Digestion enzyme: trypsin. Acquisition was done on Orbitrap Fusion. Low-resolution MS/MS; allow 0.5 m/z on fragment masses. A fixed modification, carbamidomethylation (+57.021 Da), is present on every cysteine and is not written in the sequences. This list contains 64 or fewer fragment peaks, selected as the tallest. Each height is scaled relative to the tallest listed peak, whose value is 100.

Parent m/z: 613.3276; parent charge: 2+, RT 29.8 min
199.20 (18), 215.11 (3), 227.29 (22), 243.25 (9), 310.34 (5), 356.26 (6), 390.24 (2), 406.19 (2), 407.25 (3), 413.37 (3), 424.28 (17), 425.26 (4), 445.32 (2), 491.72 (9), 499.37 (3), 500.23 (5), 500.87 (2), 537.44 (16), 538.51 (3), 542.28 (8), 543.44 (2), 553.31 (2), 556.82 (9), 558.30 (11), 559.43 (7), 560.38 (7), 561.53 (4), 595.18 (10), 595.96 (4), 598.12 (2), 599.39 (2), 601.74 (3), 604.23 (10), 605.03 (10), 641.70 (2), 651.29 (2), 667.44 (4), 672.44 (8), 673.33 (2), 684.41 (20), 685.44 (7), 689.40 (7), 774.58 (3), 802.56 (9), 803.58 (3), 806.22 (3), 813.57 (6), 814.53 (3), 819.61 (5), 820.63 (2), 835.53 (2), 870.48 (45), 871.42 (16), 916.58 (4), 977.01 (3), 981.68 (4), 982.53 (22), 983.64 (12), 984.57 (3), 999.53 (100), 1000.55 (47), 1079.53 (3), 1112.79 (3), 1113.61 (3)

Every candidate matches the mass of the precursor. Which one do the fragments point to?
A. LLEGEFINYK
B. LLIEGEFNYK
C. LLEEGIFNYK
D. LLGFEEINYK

A
Tally of matched b and y ions: 19 for A, 10 for B, 14 for C and 13 for D.

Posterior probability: 99%
What each peak is: y8 999.53, y8 M+1 1000.55, y7 870.48, y8-NH3 982.53, b2 227.29, y5 684.41, a2 199.20, y3 424.28, y7 M+1 871.42, y4 537.44, y8-NH3 M+1 983.64, prec-H2O++ 604.23, y9++ 556.82, b7 802.56, b5 542.28, y5 M+1 685.44, b6 689.40, b3 356.26, y6 813.57, y2 310.34, b8 916.58, y5-NH3 667.44, y3 M+1 425.26, y6 M+1 814.53, b7 M+1 803.58, b4 413.37, y4 M+1 538.51, b9 1079.53, b5 M+1 543.44, y3-H2O 406.19